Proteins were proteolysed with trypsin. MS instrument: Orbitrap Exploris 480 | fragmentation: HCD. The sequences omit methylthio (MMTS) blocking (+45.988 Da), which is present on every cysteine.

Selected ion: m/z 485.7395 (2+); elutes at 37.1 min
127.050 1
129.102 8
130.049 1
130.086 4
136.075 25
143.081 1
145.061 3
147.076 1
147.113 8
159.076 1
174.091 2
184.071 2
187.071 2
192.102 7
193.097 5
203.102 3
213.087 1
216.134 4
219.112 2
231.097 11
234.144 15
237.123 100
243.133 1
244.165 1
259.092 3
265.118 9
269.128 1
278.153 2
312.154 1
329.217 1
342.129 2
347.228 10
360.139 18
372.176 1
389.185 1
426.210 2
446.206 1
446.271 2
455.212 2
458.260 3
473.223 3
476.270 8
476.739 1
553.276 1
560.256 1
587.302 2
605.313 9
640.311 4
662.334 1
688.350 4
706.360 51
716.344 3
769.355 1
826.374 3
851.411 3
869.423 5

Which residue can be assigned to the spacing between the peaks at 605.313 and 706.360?
Here the gap is 101.047, a match for threonine (T) with its residue mass of 101.048.

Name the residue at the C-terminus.
Lysine, symbol K.

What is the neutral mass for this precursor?
(m/z − 1.00728) × 2 = 969.464 Da.

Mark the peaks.
129.10 is y1-H2O, 130.09 is y1-NH3, 136.08 is immonium Y, 147.11 is y1, 203.10 is internal TE-CO, 213.09 is internal TE-H2O, 216.13 is y2-H2O, 231.10 is internal TE, 234.14 is y2, 237.12 is a2, 243.13 is internal EL, 259.09 is internal EE, 265.12 is b2, 329.22 is y3-H2O, 342.13 is internal TEE-H2O, 347.23 is y3, 360.14 is internal TEE, 372.18 is internal EEL, 426.21 is y7-H2O++, 458.26 is y4-H2O, 473.22 is internal TEEL, 476.27 is y4, 587.30 is y5-H2O, 605.31 is y5, 688.35 is y6-H2O, 706.36 is y6, 851.41 is y7-H2O, 869.42 is y7

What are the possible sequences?
TYTEELSK (prob. 0.99)

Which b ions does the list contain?
b2.

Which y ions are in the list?
y1, y2, y3, y4, y5, y6 and y7.

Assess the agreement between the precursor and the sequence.
Computed m/z 485.7400, giving -1.1 ppm error.

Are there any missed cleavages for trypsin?
There are none.